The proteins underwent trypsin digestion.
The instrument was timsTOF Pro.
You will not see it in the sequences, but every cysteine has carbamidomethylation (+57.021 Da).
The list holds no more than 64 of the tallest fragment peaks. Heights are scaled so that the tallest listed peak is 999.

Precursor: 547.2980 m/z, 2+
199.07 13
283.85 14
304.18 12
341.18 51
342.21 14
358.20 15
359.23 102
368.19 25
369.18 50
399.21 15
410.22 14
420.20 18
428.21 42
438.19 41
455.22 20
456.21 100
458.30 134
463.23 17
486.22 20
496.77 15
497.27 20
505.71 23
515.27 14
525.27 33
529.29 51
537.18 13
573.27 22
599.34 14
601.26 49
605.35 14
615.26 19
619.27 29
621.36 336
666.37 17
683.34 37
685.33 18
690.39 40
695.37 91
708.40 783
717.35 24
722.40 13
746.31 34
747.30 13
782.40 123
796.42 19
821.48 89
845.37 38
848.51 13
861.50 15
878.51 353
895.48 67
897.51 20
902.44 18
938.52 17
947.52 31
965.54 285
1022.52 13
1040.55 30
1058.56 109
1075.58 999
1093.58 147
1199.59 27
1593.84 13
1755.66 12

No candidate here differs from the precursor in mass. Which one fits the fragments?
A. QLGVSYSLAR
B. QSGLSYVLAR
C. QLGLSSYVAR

It is B, QSGLSYVLAR. Looking at matched b and y ions, we get 2 for A, 7 for B and 1 for C.

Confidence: very high, 99%
Peak assignments:
y3: 359.23
y4: 458.30
y5: 621.36
y6: 708.40
y7: 821.48
y8: 878.51
y9: 965.54
y3-NH3: 342.21
y6-H2O: 690.39
y9-H2O: 947.52
b2-NH3: 199.07
b4-H2O: 368.19
b4-NH3: 369.18
b5-H2O: 455.22
b5-NH3: 456.21
b6-NH3: 619.27
b7-H2O: 717.35
b9-NH3: 902.44
precursor: 1093.58